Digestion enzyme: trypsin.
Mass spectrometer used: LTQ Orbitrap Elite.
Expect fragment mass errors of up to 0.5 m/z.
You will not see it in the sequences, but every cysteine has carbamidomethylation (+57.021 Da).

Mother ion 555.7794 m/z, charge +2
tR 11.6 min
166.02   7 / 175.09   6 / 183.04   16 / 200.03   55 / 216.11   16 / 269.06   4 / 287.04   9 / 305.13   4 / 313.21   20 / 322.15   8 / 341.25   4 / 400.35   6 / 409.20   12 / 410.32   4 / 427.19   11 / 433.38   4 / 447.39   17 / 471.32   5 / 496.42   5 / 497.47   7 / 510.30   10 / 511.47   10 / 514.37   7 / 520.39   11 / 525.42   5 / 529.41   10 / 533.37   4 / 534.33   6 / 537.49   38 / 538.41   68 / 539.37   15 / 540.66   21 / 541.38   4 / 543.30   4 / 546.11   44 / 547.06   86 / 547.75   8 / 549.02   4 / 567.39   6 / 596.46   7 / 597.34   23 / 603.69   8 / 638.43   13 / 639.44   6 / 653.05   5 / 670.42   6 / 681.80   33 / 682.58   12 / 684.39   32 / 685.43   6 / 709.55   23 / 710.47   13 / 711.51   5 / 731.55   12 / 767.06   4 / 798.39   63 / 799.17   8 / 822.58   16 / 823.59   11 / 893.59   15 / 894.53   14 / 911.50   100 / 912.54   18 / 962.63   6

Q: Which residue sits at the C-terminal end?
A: R (arginine).

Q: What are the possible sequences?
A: AQLNSSTSFR
Estimated probability: 0.99

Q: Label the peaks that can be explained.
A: 175.09 y1 | 183.04 b2-NH3 | 200.03 b2 | 305.13 y2-NH3 | 313.21 b3 | 322.15 y2 | 409.20 y3 or b4-H2O | 427.19 b4 | 447.39 y8-H2O²⁺ | 496.42 b5-H2O | 510.30 y4 | 514.37 b5 | 520.39 y9²⁺ | 547.06 p-H2O²⁺ | 597.34 y5 | 684.39 y6 | 798.39 y7 | 911.50 y8 | 912.54 y8 13C

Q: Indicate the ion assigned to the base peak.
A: m/z: 911.50 | Ion: y8 | Description: the last 8 residues (LNSSTSFR), charge 1+

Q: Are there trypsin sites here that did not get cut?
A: None were missed.